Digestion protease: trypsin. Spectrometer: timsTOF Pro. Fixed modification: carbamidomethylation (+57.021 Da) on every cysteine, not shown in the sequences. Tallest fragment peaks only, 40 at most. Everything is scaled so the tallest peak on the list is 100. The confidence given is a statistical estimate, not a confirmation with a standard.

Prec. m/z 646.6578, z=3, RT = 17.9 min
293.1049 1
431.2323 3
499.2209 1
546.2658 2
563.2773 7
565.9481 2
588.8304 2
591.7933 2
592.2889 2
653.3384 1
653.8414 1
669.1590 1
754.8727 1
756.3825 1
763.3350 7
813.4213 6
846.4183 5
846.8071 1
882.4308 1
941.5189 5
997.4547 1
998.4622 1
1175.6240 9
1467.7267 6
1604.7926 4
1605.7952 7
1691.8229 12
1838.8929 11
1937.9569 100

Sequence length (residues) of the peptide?
A total of 16 residues.

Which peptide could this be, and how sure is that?
VFSHYEPHKGPIDQQR (99%)

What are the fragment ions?
431.2323,y3
499.2209,b8 2+
546.2658,y4
563.2773,b9 2+
591.7933,b10 2+
763.3350,b6
813.4213,y7
846.4183,y14 2+
882.4308,b15 2+
941.5189,y8
997.4547,b8
998.4622,b8 isotope
1175.6240,y10
1467.7267,y12
1604.7926,y13
1691.8229,y14
1838.8929,y15
1937.9569,p

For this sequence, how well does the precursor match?
A theoretical m/z of 646.6587 puts the error at -1.5 ppm.